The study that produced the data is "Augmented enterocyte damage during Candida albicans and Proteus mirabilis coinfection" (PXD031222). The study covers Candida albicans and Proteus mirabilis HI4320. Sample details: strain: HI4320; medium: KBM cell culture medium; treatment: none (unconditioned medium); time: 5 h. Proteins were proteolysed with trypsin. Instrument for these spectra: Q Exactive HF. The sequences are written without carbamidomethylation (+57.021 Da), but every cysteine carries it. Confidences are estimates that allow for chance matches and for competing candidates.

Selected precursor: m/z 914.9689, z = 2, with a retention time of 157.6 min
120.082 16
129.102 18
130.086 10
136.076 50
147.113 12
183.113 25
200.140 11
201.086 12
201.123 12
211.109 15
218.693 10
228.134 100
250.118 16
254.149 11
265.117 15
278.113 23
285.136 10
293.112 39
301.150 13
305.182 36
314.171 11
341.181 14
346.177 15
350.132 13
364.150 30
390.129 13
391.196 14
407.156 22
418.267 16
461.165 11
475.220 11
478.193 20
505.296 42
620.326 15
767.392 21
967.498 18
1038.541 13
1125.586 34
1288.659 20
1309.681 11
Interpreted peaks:
147.113  y1
305.182  y3
418.267  y4
505.296  y5
620.326  y6
767.392  y7
967.498  y9
1038.541  y10
1125.586  y11
1309.681  y13
228.134  b2
391.196  b3
129.102  y1-H2O
130.086  y1-NH3
211.109  b2-NH3
200.140  a2
183.113  IS-H2O internal
201.086  EA internal
201.123  IS internal
250.118  NY-CO internal
265.117  YE-CO internal
278.113  NY internal
293.112  YE internal
314.171  EAI internal
350.132  FDS internal
364.150  YEA internal
407.156  NYE internal
478.193  NYEA internal
120.082  immonium F
136.076  immonium Y
Proposed sequence: LNYEAISASLFDSIGTK
Confidence: confident
PTMs: none; Chemical formula: C82H129N19O28; Precursor error: -1.2 ppm; Explained intensity: 84%; Bonds covered: 12 of 16; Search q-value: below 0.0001; Protein: Phage protein (PMI3477, B4F2P4); Residues: 56-72; Precursor neutral mass: 1827.923 Da; Order not fixed by the main ion series: L1-N2, A5-I6, S9-L10, G15-T16